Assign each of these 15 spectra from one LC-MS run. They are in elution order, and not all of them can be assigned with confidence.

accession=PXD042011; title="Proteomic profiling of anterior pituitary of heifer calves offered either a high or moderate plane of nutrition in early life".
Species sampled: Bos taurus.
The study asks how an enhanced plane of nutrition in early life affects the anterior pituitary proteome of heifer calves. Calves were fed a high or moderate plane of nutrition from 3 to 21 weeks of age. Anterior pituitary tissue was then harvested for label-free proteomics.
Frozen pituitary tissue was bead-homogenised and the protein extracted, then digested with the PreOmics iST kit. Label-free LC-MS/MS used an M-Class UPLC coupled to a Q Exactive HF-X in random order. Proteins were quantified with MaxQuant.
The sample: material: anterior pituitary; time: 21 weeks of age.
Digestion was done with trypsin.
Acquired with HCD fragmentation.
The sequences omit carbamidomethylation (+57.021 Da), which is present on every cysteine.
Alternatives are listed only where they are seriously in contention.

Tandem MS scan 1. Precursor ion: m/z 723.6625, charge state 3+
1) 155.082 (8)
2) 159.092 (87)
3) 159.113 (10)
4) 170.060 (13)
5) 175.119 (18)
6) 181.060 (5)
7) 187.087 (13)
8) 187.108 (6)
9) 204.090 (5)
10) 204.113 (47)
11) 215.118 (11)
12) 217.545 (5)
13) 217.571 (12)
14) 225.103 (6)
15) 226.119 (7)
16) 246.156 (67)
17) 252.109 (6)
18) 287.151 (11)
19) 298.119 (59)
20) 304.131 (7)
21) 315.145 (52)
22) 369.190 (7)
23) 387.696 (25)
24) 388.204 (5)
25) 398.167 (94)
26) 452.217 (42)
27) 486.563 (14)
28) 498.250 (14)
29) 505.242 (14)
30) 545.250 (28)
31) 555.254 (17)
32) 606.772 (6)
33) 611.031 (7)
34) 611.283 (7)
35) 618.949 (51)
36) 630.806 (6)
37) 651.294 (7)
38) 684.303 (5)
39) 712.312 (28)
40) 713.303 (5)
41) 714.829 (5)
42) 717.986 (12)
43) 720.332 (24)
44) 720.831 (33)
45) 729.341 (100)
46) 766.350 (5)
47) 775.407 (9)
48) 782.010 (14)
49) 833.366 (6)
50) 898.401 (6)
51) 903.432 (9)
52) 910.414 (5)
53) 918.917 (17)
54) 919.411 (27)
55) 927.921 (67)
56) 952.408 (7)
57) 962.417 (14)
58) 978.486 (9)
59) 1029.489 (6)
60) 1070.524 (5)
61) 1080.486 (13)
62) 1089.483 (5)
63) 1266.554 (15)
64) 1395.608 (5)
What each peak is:
175.12,y1
246.16,y2
387.70,y6^2
903.43,y7
452.22,y7^2
1089.48,y9
545.25,y9^2
729.34,y12^2
927.92,y16^2
618.95,y16^3
315.15,b2
712.31,b6
1080.49,b9
1266.55,b11
1395.61,b12
833.37,b14^2
962.42,b16^2
720.33,y12-18^2
720.83,y12-17^2
918.92,y16-18^2
919.41,y16-17^2
298.12,b2-17
287.15,a2
717.99,prec-17^3
226.12,internal-QP
369.19,internal-DPR
398.17,internal-PQGD
555.25,internal-PRDAD
159.09,imm(W)
First choice: WQPQGDPRDADENREEAR (probable, 90%)
Bond coverage: 8 of 17

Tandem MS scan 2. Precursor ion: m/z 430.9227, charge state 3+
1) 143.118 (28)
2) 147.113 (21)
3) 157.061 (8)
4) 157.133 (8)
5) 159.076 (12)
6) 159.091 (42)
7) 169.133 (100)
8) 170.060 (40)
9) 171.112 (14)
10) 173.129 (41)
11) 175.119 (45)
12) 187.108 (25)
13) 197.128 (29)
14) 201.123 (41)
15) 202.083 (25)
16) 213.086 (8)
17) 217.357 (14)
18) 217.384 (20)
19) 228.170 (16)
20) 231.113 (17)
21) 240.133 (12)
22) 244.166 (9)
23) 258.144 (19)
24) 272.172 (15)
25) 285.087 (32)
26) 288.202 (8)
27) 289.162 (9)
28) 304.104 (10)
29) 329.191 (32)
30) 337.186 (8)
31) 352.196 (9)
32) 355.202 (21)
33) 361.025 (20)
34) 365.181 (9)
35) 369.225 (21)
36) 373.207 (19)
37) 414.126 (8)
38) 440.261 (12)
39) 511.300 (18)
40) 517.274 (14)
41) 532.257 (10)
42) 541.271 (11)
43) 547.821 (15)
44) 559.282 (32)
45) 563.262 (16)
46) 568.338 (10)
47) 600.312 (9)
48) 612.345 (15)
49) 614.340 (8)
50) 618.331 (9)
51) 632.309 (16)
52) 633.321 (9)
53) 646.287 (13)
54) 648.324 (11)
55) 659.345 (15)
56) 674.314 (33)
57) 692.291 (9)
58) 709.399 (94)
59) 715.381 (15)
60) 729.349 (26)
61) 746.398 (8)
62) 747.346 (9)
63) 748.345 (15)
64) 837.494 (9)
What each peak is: -
First choice: no reliable match

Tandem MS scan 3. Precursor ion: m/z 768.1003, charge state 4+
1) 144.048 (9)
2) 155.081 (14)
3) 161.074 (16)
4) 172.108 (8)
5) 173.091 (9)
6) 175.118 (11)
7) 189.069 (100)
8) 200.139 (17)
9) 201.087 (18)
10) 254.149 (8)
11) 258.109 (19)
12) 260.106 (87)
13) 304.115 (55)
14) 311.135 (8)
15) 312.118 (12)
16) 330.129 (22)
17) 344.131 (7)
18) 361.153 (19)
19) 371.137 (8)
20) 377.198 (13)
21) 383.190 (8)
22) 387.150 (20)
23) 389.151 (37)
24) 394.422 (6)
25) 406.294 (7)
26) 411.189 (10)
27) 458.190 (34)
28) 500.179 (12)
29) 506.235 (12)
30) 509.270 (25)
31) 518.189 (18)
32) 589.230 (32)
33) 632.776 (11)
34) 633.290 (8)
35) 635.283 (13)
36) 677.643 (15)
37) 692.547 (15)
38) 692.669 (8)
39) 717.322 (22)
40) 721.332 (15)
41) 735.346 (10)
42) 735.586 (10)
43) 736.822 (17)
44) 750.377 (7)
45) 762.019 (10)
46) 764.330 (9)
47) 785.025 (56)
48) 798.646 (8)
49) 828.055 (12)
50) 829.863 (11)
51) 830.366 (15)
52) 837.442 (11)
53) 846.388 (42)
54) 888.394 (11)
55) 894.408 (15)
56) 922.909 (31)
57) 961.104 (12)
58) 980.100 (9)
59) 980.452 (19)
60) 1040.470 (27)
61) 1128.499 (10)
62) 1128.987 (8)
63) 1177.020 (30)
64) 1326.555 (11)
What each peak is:
175.12,y1
377.20,y3
506.24,y4
635.28,y5
764.33,y6
632.78,y10^2
736.82,y12^2
829.86,y13^2
894.41,y14^2
922.91,y15^2
1128.50,y19^2
1177.02,y20^2
785.03,y20^3
961.10,y25^3
980.10,y26^3
189.07,b2
260.11,b3
389.15,b4
518.19,b5
589.23,b6
717.32,b7
1040.47,b10
371.14,b4-18
500.18,b5-18
633.29,b13-17^2
161.07,a2
361.15,a4
173.09,internal-AE-28
200.14,internal-AK
201.09,internal-AE
258.11,internal-QE
312.12,internal-AEE-18
330.13,internal-AEE
387.15,internal-QEE
509.27,internal-PPEGK
830.37,y13^2 13C
First choice: MGAEEAKPPEGKGEWAHSRQEEEEMAR (secure, 99%)
Bond coverage: 19 of 26

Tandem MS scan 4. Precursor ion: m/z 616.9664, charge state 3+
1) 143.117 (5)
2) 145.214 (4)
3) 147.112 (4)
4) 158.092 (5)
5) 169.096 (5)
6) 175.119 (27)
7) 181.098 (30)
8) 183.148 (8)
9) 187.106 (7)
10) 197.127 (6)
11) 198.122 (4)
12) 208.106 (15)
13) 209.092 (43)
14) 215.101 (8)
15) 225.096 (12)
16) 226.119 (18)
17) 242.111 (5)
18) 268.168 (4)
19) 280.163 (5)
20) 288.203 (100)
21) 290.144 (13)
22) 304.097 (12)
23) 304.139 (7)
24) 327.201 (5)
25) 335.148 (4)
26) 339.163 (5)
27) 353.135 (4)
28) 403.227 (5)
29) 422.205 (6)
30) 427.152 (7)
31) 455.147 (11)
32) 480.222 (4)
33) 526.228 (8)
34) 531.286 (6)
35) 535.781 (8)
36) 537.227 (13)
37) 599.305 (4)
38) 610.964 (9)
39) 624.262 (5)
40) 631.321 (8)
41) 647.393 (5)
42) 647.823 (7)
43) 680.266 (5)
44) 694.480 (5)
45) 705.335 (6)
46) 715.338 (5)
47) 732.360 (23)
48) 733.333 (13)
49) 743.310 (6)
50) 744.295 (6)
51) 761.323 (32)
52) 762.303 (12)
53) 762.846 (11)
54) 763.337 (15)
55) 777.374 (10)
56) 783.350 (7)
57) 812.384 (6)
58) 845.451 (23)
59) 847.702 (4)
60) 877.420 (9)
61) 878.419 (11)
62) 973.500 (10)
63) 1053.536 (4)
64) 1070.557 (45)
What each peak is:
175.12,y1
288.20,y2
403.23,y3
531.29,y4
732.36,y6
845.45,y7
973.50,y8
1070.56,y9
535.78,y9^2
647.82,y11^2
705.34,y12^2
762.85,y13^2
812.38,y14^2
226.12,b2
158.09,y1-17
715.34,y6-17
1053.54,y9-17
208.11,b2-18
209.09,b2-17
422.21,b4-18
537.23,b5-18
624.26,b6-18
761.32,b7-18
762.30,b7-17
198.12,a2
610.96,prec-18^3
187.11,internal-VD-28
197.13,internal-PV
215.10,internal-VD
225.10,internal-SH
455.15,internal-DDSH
First choice: QPVDDSHPQLNSQDLR (secure, 99%)
Bond coverage: 12 of 15

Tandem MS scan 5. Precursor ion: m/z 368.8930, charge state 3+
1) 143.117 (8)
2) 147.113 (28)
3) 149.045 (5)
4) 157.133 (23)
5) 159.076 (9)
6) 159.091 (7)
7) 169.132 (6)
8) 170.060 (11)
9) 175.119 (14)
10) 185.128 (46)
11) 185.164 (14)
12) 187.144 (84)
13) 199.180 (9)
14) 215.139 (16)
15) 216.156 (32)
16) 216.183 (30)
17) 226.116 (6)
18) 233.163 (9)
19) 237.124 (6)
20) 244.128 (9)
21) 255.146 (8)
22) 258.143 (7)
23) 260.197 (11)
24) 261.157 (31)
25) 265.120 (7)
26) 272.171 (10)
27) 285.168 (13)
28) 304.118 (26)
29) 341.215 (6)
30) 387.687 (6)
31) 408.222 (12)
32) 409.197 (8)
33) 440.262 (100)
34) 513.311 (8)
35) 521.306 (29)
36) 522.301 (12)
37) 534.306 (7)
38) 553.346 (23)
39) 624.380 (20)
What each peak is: -
First choice: no confident match

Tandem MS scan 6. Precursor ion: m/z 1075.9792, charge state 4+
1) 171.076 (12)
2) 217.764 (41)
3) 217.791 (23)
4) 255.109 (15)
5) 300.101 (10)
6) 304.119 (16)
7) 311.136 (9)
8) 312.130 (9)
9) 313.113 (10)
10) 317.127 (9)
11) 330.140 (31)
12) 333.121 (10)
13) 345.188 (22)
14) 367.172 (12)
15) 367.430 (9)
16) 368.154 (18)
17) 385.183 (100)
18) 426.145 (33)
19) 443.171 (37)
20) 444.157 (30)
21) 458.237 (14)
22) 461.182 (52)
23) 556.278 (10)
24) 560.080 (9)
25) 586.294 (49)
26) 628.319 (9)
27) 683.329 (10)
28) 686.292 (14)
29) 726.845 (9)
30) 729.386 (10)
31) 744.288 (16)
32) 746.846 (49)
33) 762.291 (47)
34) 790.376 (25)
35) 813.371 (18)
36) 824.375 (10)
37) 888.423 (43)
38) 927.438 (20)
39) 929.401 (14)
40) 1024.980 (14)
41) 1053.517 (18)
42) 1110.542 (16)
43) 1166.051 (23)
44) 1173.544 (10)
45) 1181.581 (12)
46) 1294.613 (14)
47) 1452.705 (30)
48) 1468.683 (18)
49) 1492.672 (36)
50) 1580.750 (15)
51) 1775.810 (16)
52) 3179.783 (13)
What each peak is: -
First choice: none found

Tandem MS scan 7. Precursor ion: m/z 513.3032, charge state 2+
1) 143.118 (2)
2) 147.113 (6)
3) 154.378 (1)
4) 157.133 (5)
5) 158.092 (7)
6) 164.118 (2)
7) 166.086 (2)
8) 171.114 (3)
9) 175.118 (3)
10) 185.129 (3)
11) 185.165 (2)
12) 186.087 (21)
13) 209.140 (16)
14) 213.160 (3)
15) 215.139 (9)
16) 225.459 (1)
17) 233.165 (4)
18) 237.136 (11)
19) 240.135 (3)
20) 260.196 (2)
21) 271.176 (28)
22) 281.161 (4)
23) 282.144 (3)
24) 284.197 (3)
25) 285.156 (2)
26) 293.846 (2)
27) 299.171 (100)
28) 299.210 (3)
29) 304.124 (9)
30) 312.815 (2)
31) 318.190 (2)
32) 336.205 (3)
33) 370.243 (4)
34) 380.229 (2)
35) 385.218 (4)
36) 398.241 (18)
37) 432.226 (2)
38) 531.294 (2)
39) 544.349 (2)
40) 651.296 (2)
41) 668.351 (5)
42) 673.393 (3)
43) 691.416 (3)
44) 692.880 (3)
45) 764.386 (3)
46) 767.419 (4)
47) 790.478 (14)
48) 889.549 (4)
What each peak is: -
First choice: none found

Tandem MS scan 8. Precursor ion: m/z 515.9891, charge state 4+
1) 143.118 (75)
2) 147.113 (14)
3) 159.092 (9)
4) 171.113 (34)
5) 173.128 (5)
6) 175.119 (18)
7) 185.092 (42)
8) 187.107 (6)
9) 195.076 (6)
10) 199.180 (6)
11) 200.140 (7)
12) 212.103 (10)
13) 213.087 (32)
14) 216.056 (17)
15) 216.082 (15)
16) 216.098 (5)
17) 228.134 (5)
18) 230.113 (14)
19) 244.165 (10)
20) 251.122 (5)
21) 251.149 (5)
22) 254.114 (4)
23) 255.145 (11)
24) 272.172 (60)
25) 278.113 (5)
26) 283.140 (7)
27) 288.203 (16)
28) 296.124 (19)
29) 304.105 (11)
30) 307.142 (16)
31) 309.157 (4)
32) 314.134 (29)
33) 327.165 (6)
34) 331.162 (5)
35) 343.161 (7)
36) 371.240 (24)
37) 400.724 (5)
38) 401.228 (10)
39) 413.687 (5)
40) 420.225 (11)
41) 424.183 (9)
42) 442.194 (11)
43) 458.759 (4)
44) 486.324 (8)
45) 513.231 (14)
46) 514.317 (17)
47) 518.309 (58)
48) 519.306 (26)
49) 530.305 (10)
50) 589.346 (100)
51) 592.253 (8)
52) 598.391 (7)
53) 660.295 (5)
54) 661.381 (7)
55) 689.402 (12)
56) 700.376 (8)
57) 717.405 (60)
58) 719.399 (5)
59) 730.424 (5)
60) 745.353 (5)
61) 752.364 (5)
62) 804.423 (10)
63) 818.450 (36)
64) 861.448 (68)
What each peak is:
147.11,y1
592.25,y6
413.69,y8^2
401.23,b3
514.32,b4
661.38,b5
200.14,y2-18
486.32,a4
First choice: RIMLFTNEDDPHGDDSAK (uncertain, 40%); else another sequence or form (uncertain, 60%)
Apparently also in the isolation window: DPTQAFVPR, 2+, precursor 515.77. Ions: y1 175.12, b2 213.09, y2 272.17, b3 314.13, y3 371.24, b4 442.19, b5 513.23, y4 518.31, y5 589.35, b6 660.30, y6 717.41, y7 818.45

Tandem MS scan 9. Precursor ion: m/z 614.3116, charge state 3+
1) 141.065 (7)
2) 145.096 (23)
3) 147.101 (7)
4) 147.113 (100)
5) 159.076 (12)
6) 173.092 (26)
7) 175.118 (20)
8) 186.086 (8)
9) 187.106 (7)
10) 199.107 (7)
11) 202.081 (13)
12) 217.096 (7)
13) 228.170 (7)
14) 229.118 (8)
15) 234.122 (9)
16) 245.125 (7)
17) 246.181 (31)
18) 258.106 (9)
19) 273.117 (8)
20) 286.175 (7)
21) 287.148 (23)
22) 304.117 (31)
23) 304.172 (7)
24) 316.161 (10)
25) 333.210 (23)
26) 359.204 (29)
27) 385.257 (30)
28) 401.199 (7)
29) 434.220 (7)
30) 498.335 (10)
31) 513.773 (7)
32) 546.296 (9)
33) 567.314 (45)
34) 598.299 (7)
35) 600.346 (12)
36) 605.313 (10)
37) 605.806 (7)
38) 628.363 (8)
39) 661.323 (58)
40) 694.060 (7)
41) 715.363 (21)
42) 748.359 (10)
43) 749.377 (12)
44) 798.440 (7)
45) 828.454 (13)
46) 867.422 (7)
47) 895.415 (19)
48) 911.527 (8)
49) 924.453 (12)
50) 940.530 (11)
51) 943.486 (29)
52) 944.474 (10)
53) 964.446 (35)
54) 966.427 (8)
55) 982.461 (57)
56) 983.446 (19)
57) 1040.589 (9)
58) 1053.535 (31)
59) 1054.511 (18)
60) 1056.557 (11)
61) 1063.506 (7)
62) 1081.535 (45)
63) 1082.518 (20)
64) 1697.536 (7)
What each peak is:
175.12,y1
385.26,y3
498.34,y4
911.53,y7
1040.59,y8
749.38,y12^2
159.08,b2
273.12,b4
141.07,b2-18
245.13,a4
First choice: ASGGAAEQEELHYIPIR (probable, 90%)
Bond coverage: 8 of 16

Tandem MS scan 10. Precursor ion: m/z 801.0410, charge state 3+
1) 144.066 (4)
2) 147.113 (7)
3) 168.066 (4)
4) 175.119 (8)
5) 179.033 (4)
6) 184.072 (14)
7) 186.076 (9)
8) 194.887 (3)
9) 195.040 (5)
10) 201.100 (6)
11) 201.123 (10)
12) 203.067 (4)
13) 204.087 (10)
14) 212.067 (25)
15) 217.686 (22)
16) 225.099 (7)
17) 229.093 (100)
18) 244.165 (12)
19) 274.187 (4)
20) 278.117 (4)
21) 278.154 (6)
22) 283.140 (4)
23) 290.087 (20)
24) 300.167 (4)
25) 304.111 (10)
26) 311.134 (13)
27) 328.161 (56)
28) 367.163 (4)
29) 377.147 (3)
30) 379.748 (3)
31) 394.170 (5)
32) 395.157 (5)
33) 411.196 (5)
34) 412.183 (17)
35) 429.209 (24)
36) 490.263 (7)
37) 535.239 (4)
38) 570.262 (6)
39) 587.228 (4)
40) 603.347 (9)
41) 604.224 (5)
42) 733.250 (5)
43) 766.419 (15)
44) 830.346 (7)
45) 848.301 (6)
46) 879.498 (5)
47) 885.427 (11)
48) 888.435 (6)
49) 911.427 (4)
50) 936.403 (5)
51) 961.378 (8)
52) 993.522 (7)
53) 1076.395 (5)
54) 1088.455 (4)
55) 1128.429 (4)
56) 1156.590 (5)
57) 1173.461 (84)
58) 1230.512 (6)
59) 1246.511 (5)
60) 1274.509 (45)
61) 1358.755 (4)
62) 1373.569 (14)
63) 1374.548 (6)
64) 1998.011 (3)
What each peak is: -
First choice: no reliable match
A peptide near this m/z would explain some peaks: NNVTPDMMEEMYK, 2+, precursor 801.34. Ions: y1 147.11, b2 229.09, b3 328.16, b4 429.21, y4 570.26, y6 830.35, y7 961.38, y9 1173.46, y10 1274.51

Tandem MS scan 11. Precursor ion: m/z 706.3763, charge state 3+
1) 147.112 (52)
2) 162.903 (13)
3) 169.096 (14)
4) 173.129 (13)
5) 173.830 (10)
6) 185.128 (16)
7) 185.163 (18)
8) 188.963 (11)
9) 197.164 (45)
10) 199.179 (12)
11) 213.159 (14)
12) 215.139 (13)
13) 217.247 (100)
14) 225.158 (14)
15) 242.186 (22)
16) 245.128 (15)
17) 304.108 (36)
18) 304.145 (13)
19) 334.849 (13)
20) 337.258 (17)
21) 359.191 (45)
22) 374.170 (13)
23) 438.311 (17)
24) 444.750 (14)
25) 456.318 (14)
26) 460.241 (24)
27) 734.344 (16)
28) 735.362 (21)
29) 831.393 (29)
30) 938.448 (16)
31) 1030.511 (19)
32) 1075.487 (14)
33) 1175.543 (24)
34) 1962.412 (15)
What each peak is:
147.11,y1
359.19,y3
460.24,y4
1175.54,y10
831.39,y14^2
242.19,b2
456.32,b4
225.16,b2-17
337.26,b3-18
438.31,b4-18
374.17,internal-PFE
First choice: KLITPFELTVEDRDTPDK (probable, 90%)
Bond coverage: 6 of 17

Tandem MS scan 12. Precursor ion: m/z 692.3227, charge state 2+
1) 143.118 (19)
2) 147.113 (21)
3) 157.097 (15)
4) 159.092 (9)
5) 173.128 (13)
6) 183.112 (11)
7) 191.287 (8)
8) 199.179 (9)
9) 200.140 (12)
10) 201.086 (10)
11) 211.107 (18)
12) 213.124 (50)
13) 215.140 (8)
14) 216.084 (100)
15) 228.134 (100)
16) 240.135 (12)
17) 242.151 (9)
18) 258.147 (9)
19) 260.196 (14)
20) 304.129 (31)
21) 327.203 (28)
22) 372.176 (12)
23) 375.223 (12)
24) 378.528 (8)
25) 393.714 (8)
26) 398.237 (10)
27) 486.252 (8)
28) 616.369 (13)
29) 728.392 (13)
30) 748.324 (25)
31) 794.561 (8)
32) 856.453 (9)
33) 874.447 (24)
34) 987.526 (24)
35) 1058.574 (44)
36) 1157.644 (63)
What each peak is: -
First choice: no peptide assigned
A peptide near this m/z would explain some peaks: VQVALEELQDLK, 2+, precursor 692.89. Ions: y1 147.11, b2 228.13, y2 260.20, b3 327.20, y3 375.22, b4 398.24, y5 616.37, y7 874.45, y9 1058.57, y10 1157.64

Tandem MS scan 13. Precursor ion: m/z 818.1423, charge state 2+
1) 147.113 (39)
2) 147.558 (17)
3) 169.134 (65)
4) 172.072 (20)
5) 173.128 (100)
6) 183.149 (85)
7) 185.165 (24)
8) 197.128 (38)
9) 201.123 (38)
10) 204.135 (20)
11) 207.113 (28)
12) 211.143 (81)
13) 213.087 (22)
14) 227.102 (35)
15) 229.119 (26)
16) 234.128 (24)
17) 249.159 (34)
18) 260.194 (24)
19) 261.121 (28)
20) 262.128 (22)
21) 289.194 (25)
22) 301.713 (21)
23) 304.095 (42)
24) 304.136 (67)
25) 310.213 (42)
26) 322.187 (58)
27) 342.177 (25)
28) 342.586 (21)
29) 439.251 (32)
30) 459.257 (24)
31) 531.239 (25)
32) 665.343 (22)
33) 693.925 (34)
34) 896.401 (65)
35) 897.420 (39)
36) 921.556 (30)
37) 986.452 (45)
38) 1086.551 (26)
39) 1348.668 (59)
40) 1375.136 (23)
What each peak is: -
First choice: no peptide assigned

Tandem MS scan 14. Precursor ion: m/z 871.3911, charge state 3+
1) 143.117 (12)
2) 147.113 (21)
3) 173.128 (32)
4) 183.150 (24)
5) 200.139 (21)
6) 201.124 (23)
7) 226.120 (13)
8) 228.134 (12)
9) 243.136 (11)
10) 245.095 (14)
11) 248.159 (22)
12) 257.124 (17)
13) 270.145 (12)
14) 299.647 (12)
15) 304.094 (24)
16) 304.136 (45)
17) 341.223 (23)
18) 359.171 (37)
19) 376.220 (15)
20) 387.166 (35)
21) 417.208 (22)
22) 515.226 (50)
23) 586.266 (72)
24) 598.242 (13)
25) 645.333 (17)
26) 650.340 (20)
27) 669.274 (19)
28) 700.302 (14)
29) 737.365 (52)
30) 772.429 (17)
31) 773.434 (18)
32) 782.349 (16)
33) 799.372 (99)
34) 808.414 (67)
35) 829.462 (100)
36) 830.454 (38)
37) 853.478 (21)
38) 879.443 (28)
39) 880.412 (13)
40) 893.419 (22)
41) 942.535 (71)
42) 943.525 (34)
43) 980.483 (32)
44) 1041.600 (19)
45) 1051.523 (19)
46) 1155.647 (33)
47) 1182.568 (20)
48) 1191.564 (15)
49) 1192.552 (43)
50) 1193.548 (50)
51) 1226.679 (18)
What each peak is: -
First choice: none found

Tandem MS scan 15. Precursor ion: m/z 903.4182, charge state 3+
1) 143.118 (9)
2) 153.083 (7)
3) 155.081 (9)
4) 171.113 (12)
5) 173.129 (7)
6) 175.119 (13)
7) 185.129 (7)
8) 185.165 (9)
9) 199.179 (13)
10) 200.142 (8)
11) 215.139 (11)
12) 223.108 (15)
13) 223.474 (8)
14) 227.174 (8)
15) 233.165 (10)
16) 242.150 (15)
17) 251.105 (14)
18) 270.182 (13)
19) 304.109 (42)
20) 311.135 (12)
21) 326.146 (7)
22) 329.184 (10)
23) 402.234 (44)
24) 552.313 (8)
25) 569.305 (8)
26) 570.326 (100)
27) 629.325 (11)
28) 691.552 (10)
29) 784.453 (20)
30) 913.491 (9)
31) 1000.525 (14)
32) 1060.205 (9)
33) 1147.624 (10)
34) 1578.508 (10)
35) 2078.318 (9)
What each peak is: -
First choice: none found